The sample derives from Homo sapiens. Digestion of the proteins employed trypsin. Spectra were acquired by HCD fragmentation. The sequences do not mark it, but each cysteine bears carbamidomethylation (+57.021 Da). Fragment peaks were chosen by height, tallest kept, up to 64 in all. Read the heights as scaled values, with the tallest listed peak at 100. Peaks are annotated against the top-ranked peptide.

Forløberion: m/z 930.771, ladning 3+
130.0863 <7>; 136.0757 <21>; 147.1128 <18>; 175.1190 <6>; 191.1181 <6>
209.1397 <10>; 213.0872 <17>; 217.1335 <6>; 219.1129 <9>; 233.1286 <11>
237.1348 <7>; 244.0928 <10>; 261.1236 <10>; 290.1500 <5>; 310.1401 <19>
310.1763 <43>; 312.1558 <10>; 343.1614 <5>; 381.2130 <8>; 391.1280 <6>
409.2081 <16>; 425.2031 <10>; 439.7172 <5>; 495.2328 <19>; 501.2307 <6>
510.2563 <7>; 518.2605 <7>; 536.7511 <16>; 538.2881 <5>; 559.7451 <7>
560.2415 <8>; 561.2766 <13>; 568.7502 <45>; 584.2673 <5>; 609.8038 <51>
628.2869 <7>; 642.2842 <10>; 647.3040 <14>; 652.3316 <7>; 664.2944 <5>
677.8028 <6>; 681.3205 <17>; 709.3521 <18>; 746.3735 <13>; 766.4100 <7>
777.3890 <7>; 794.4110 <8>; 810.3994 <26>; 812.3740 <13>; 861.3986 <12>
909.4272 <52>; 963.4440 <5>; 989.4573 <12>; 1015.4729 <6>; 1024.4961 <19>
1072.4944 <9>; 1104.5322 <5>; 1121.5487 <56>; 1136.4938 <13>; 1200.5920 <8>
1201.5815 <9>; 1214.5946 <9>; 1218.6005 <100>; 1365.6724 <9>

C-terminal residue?
K = lysine.

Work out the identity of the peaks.
- y1 +K, 147.1128
- y2 +Y, 310.1763
- y3 +D, 425.2031
- y4 +L, 538.2881
- y5 +N, 652.3316
- y6 +G, 709.3521
- y7 +T, 810.3994
- y9 +DV, 1024.4961
- y10 +P, 1121.5487
- y10 2+, 561.2766
- y11 +P, 1218.6005
- y11 2+, 609.8038
- y12 +F, 1365.6724
- b9, 1136.4938
- b9 2+, 568.7502
- b10 2+ +F, 642.2842
- b11 2+ +A, 677.8028
- y1-NH3, 130.0863
- y11-H2O, 1200.5920
- y11-NH3, 1201.5815
- b9-H2O 2+, 559.7451
- b9-NH3 2+, 560.2415
- FA-CO internal, 191.1181
- PD internal, 213.0872
- FA internal, 219.1129
- DQ internal, 244.0928
- FAA internal, 290.1500
- PPD internal, 310.1401
- PDV internal, 312.1558
- VDQ internal, 343.1614
- PPDV internal, 409.2081
- PPDVT internal, 510.2563
- PDVTGN internal, 584.2673
- immonium Y, 136.0757

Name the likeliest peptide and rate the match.
(+42.01)-FSKEEVDQMFAAFPPDVTGNLDYK
Confidence in the match: 99%

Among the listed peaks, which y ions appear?
y1, y2, y3, y4, y5, y6, y7, y9, y10, y11 and y12.

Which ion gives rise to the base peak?
Ion: y11. m/z: 1218.6005. Corresponds to the last 11 residues (PPDVTGNLDYK), charge 1+.